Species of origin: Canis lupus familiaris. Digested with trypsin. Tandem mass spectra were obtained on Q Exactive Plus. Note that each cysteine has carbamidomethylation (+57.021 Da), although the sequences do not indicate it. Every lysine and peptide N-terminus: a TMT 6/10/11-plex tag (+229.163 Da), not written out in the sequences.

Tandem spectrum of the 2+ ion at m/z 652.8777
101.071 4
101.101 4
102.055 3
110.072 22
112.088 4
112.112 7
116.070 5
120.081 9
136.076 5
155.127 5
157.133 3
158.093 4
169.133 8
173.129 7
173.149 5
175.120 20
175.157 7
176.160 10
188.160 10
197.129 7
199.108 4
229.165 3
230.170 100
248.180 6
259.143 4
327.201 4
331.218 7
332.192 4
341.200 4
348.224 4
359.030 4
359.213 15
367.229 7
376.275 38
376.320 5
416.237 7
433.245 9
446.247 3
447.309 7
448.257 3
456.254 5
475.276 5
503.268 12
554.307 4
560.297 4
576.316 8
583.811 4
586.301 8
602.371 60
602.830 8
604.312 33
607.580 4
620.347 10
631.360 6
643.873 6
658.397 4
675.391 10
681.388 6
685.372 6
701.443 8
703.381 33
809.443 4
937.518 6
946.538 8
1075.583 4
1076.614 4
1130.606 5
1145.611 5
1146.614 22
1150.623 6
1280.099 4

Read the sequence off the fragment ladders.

Charge 2+ and m/z 652.8777 put the neutral mass of the precursor at 1303.741 Da.

y ions: C-terminus first, starting mass water plus a proton (19.018):
y1 376.275: +357.257 = K(+229.16)
y3 602.371: +226.096 = tentatively E + P, order unknown
y4 701.443: +99.072 = V
y(n) 946.538: +245.095 = tentatively M + N, order unknown
Intact peptide (MH+) less the final y ion: 358.21 = E with the terminal +229.16

The b ladder begins at 1.007 (a proton) and is read from the N-terminus:
b1 359.213: +358.206 = E with the terminal +229.16
b2 416.237: +57.024 = G
b3 503.268: +87.031 = S
b4 604.312: +101.044 = T
b5 703.381: +99.069 = V
From the last b ion to the whole peptide (MH+, less water): 583.36 = an unread stretch

Putting the steps together: EGSTV{226.096}K. This is not a full sequence.

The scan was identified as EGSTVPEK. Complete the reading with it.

226.096 Da is PE, whose residues add up to 226.095.
The peptide's calculated mass is 1303.739 Da.

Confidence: secure, 99%
Labelled peaks: 376.275 (y1+), 602.371 (y3+), 701.443 (y4+), 946.538 (y7+), 359.213 (b1+), 416.237 (b2+), 503.268 (b3+), 604.312 (b4+), 703.381 (b5+), 586.301 (b4-H2O+), 685.372 (b5-H2O+), 331.218 (a1+), 475.276 (a3+), 576.316 (a4+), 675.391 (a5+), 643.873 (p-H2O++), 102.055 (immonium E), 230.170 (whole tag)